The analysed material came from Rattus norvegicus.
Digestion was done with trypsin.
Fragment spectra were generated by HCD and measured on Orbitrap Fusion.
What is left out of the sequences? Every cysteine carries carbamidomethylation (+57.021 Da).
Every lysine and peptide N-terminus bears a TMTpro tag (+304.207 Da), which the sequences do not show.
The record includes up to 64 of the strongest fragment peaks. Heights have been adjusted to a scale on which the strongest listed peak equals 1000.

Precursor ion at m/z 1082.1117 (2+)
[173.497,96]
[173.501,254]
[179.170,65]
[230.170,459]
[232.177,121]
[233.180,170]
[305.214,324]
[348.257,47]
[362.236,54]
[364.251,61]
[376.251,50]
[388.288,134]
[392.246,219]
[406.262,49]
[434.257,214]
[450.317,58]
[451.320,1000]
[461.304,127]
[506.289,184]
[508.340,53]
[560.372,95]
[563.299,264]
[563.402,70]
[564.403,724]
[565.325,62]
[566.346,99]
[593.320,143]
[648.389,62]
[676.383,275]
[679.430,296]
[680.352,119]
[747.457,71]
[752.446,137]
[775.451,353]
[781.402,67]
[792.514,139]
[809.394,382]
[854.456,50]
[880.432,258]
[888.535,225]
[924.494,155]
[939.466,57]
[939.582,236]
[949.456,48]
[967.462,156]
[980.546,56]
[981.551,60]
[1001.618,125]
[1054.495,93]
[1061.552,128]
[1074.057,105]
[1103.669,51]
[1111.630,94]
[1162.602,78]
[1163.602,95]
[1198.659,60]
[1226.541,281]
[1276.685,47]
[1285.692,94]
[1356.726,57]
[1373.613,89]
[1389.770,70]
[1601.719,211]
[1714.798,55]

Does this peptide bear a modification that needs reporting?
None to report.

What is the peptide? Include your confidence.
EEIVLLTHGDSVDK
Confidence in the match: 0.99

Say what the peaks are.
m/z 451.320: y1
m/z 566.346: y2
m/z 752.446: y4
m/z 924.494: y6
m/z 1061.552: y7
m/z 1162.602: y8
m/z 434.257: b1
m/z 563.299: b2
m/z 676.383: b3
m/z 775.451: b4
m/z 888.535: b5
m/z 1001.618: b6
m/z 406.262: a1
m/z 648.389: a3
m/z 747.457: a4
m/z 305.214: cleaved tag
m/z 1163.602: y8 isotope
Likely interfering peptide: SNSSEASSGDFLDLK (2+), giving b2 506.289, y2 564.403, b3 593.320, y3 679.430, b4 680.352, y4 792.514, b5 809.394, b6 880.432, y5 939.582, b7 967.462, b8 1054.495, y7 1111.630, y8 1198.659, b10 1226.541, y9 1285.692, y10 1356.726, b11 1373.613, b13 1601.719, b14 1714.798